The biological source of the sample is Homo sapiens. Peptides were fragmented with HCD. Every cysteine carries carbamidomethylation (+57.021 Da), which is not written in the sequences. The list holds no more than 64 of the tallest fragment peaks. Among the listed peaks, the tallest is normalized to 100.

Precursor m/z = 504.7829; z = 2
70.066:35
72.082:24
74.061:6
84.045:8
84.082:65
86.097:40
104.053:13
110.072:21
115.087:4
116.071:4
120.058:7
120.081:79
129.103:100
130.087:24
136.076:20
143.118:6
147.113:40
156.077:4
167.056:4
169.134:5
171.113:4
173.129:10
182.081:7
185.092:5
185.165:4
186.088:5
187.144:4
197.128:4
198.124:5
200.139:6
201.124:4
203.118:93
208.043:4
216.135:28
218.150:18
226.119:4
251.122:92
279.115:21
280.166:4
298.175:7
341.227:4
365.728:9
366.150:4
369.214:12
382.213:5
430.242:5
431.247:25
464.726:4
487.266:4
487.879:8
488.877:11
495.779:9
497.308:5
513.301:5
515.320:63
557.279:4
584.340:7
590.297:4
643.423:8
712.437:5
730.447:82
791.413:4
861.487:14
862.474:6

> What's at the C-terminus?
K (lysine).

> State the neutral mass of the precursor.
1007.551 Da, from (m/z − 1.00728) × 2.

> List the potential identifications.
FMSKPSIAK, near certain, 99%

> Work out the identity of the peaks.
- 129.103: y1-H2O
- 251.122: a2
- 730.447: y7
- 120.081: immonium F
- 84.082: immonium K-NH3
- 515.320: y5
- 147.113: y1
- 86.097: immonium L/I
- 70.066: immonium P
- 216.135: int(SK)
- 431.247: y8++
- 130.087: y1-NH3
- 279.115: b2
- 218.150: y2
- 861.487: y8
- 104.053: immonium M
- 369.214: int(PSIA)
- 365.728: y7++
- 495.779: precursor-H2O++
- 298.175: int(PSI)
- 200.139: y2-H2O
- 198.124: int(SK-H2O)
- 712.437: y7-H2O
- 185.092: int(PS)
- 497.308: y5-H2O
- 201.124: y2-NH3
- 280.166: int(PSI-H2O)
- 791.413: b7
- 366.150: b3

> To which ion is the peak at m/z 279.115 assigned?
What appears at m/z 279.115 is b2, namely the first 2 residues (FM), charge 1+.